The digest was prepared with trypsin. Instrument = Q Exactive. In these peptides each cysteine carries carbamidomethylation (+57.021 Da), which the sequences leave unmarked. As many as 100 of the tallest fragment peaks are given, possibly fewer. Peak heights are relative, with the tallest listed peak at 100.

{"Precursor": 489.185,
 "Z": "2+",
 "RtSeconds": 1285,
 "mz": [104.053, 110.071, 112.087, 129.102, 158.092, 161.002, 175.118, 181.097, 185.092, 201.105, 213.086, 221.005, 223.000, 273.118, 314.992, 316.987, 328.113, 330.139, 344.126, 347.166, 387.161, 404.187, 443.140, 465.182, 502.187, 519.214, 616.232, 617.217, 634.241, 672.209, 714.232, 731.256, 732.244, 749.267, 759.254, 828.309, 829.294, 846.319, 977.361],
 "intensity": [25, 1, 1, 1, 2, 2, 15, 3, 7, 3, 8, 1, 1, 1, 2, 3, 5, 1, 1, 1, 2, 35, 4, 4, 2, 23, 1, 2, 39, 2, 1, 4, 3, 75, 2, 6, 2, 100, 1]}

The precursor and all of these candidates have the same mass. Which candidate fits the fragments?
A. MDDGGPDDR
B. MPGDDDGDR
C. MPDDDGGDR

Answer: C
b and y ions matched to peaks: 2 for A, 4 for B and 8 for C.

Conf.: 99%
Ions assigned: imm. M 104.053; imm. R-17 112.087; y1-17 158.092; y1 175.118; internal-PD-28 185.092; a2 201.105; internal-PD 213.086; y2-17 273.118; internal-PDD 328.113; y3-17 330.139; b3 344.126; y3 347.166; y4-17 387.161; y4 404.187; internal-PDDD 443.140; y5-17 502.187; y5 519.214; y6-18 616.232; y6-17 617.217; y6 634.241; y7-18 731.256; y7-17 732.244; y7 749.267; y8-18 828.309; y8-17 829.294; y8 846.319; p 977.361